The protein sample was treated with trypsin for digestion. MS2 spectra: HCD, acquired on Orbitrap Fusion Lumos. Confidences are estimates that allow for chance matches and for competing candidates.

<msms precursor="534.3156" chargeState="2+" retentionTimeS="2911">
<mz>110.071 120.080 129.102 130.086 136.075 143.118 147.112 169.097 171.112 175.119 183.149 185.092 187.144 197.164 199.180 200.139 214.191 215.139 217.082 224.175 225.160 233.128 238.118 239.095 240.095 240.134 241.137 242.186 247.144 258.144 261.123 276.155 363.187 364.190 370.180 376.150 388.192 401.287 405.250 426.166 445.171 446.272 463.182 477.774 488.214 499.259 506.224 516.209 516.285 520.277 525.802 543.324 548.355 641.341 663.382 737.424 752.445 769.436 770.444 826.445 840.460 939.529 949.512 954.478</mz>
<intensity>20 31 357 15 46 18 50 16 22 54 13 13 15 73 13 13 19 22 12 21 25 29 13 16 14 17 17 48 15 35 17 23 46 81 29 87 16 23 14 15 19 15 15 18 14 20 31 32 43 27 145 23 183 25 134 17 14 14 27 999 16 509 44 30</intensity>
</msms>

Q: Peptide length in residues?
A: Its length is 8 residues.

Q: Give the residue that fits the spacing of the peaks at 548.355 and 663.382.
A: The step is 115.027; aspartate (D) has residue mass 115.027 and matches it.

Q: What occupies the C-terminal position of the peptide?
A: R = arginine.

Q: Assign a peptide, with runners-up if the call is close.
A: KIYDFLIR
Probability correct: 99%

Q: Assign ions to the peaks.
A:
- imm(F), 120.080
- imm(Y), 136.075
- y1, 175.119
- a2, 214.191
- b2-H2O, 224.175
- b2-NH3, 225.160
- b2, 242.186
- y3, 401.287
- b3, 405.250
- int(YDF), 426.166
- b4, 520.277
- precursor-NH3++, 525.802
- y4, 548.355
- y5, 663.382
- y6, 826.445
- y7, 939.529

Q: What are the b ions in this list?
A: b2, b3 and b4.